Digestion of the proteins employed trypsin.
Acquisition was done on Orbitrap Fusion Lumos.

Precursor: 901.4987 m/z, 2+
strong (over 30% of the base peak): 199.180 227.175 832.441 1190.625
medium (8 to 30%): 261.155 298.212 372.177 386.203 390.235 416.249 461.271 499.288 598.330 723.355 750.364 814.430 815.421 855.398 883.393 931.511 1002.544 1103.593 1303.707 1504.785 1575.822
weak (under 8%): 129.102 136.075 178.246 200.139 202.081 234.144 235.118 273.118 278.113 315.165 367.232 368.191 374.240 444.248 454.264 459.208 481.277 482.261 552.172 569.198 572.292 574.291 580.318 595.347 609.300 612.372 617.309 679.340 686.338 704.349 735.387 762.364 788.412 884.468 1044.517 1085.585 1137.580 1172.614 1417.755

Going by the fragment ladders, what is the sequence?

The 2+ precursor ion, m/z 901.4987, has neutral mass 1800.983 Da.

y series, read from the C-terminus, beginning at water plus a proton (19.018):
y2 261.155: +242.137 = a mass that would fit E + L/I, or K + N
y3 374.240: +113.085 = L/I
y4 461.271: +87.031 = S
y5 598.330: +137.059 = H
y6 735.387: +137.057 = H
y7 832.441: +97.054 = P
y8 931.511: +99.070 = V
y9 1002.544: +71.033 = A
y10 1103.593: +101.049 = T
y11 1190.625: +87.032 = S
y12 1303.707: +113.082 = L/I
y13 1417.755: +114.048 = N
y14 1504.785: +87.030 = S
y15 1575.822: +71.037 = A
The gap from the last y ion to the whole peptide (MH+) is 226.17, which corresponds to a mass that would fit L/I + L/I

b ladder from the N-terminus, baseline proton = 1.007:
b2 227.175: +226.168 = a mass that would fit L/I + L/I
b3 298.212: +71.037 = A
b5 499.288: +201.076 = a mass that would fit N + S
b6 612.372: +113.084 = L/I

Sequence with mass gaps: <gap 226.168>ASNLSTAVPHHSL<gap 242.137>. Any L could be I.

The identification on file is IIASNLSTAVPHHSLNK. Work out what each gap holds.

226.168 = II (calculated 226.168)
242.137 = NK (calculated 242.138)
The whole peptide comes to 1800.985 Da, against 1800.983 measured.

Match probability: 0.99
What each peak is: 832.441 is y7+, 1190.625 is y11+, 199.180 is a2+, 227.175 is b2+, 598.330 is y5+, 1103.593 is y10+, 386.203 is internal IASN, 1002.544 is y9+, 931.511 is y8+, 1575.822 is y15+, 261.155 is y2+, 298.212 is b3+, 1303.707 is y12+, 814.430 is y7-H2O+, 499.288 is b5+, 372.177 is internal PHH, 1504.785 is y14+, 461.271 is y4+, 815.421 is y7-NH3+, 735.387 is y6+, 273.118 is internal ASN, 686.338 is internal PHHSLN, 612.372 is b6+, 1417.755 is y13+, 788.412 is y15++, 1172.614 is y11-H2O+, 235.118 is internal PH, 482.261 is b5-NH3+, 580.318 is y5-H2O+, 315.165 is internal SNL, 202.081 is internal SN, 572.292 is internal PHHSL, 481.277 is b5-H2O+, 459.208 is internal PHHS, 1085.585 is y10-H2O+, 367.232 is b4-H2O+, 129.102 is y1-H2O+, 444.248 is y4-NH3+, 595.347 is b6-NH3+, 374.240 is y3+